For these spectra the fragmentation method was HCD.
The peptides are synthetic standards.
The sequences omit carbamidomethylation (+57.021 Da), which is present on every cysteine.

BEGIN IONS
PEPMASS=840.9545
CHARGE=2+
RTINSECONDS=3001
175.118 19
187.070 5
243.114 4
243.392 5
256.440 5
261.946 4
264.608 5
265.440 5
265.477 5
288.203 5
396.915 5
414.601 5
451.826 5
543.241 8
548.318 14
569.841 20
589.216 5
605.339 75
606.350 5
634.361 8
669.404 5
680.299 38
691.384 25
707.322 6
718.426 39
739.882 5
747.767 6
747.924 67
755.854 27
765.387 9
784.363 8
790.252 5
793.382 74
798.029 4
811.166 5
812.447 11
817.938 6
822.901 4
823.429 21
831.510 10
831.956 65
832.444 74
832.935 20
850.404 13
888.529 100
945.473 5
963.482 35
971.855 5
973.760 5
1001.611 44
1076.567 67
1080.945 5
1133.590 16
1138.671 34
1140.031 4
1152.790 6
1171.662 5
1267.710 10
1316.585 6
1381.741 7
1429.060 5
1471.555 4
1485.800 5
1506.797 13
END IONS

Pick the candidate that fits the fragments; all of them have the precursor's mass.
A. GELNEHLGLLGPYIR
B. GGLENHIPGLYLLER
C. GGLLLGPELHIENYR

Chosen: A (GELNEHLGLLGPYIR).

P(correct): 99%
Fragment assignments: 175.118 = y1; 288.203 = y2; 548.318 = y4; 605.339 = y5; 718.426 = y6; 831.510 = y7; 888.529 = y8; 1001.611 = y9; 1138.671 = y10; 569.841 = y10^2+; 1267.710 = y11; 634.361 = y11^2+; 1381.741 = y12; 691.384 = y12^2+; 747.924 = y13^2+; 812.447 = y14^2+; 187.070 = b2; 543.241 = b5; 680.299 = b6; 793.382 = b7; 850.404 = b8; 963.482 = b9; 1076.567 = b10; 1133.590 = b11; 1506.797 = b14; 945.473 = b9-H2O; 765.387 = a7; 831.956 = prec-H2O^2+; 832.444 = prec-NH3^2+